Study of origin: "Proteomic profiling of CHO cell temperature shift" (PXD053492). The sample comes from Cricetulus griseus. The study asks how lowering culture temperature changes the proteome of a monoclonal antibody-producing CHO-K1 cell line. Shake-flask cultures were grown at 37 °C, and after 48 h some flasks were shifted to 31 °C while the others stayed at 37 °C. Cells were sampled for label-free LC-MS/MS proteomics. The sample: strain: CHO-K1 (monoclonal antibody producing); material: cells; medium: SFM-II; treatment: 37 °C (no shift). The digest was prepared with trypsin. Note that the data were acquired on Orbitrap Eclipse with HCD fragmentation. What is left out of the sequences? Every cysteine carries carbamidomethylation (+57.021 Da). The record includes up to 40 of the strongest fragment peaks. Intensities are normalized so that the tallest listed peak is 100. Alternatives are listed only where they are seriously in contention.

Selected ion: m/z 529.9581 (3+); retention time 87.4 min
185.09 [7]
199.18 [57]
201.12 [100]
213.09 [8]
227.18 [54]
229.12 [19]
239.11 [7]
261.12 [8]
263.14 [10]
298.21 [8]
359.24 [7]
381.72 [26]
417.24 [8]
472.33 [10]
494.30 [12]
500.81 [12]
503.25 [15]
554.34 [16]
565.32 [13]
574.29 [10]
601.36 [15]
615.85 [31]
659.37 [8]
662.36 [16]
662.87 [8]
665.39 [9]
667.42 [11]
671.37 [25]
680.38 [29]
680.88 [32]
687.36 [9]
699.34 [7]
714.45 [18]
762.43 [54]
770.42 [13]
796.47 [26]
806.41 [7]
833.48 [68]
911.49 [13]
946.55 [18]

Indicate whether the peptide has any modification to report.
Modifications to report: none.

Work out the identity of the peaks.
y3 = 359.24, y4 = 472.33, y5 = 601.36, y6 = 714.45, y9++ = 500.81, y11++ = 615.85, y12++ = 680.38, b2 = 229.12, y12-H2O++ = 671.37, a2 = 201.12, y12++ 13C = 680.88

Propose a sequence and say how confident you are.
DLETEGTKLELALR
Confidence: secure
Probably co-isolated: ILAPYLEIK (2+, m/z 530.33): b2 = 227.18, b3 = 298.21, y5 = 665.39, y6 = 762.43, y7 = 833.48